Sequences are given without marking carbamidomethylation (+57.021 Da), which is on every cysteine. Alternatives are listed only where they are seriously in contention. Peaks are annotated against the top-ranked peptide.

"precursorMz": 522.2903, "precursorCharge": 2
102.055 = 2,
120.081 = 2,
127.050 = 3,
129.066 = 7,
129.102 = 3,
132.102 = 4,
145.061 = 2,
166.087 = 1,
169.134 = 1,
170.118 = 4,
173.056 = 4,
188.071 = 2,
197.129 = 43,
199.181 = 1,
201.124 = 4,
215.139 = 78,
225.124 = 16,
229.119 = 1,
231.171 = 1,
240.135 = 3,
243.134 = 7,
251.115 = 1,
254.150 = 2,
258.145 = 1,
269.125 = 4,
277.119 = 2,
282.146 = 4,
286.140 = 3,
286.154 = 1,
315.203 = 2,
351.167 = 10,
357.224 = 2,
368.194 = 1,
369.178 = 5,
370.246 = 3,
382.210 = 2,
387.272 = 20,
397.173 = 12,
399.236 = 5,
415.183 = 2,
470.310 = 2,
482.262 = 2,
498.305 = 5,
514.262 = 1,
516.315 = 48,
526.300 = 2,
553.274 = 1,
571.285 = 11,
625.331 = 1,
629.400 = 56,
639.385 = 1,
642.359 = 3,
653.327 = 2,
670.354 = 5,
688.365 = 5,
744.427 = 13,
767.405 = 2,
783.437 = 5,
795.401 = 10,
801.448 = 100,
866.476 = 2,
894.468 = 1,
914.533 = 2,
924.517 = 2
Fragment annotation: 132.102 -> y1 +L, 231.171 -> y2 +V, 387.272 -> y3 +R, 516.315 -> y4 +E, 629.400 -> y5 +I, 315.203 -> y5^2+, 744.427 -> y6 +D, 801.448 -> y7 +G, 914.533 -> y8 +I, 243.134 -> b2 +EI, 415.183 -> b4 +GD, 370.246 -> y3-NH3, 498.305 -> y4-H2O, 783.437 -> y7-H2O, 225.124 -> b2-H2O, 282.146 -> b3-H2O, 397.173 -> b4-H2O, 795.401 -> b7-H2O, 894.468 -> b8-H2O, 102.055 -> a1, 215.139 -> a2, 145.061 -> internal GD-CO, 173.056 -> internal GD, 201.124 -> internal DI-CO, 229.119 -> internal DI, 286.140 -> internal IGD, 286.154 -> internal ER, 399.236 -> internal IER, 514.262 -> internal DIER
Match: EIGDIERVL
Posterior probability: 99%
PTMs: none | Residues the ladder does not order: none

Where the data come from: The sample is from Caenorhabditis elegans. The study asks whether the disordered C-terminal domain of the synaptonemal complex protein SYP-4 carries phosphorylation sites that regulate meiotic crossovers in C. elegans. HA-tagged SYP-4 was immunoprecipitated from meiotic nuclei of synchronised young adults (three biological replicates; two trypsin-digested, one chymotrypsin-digested) and analysed for phosphosites. There are no treatment or genotype comparisons. Conditions of this sample: strain: syp-4::ha(ie29); gfp::cosa-1(meIs8); genotype: HA-tagged SYP-4, GFP-tagged COSA-1; material: meiotic nuclei from germline; time: young adult (48 hours after L1); medium: peptone-enriched nematode growth medium with E. coli OP50; treatment: bait: anti-HA antibody (SYP-4::HA); extract: anti-HA immunoprecipitation, in-gel digestion. Cleaved with chymotrypsin.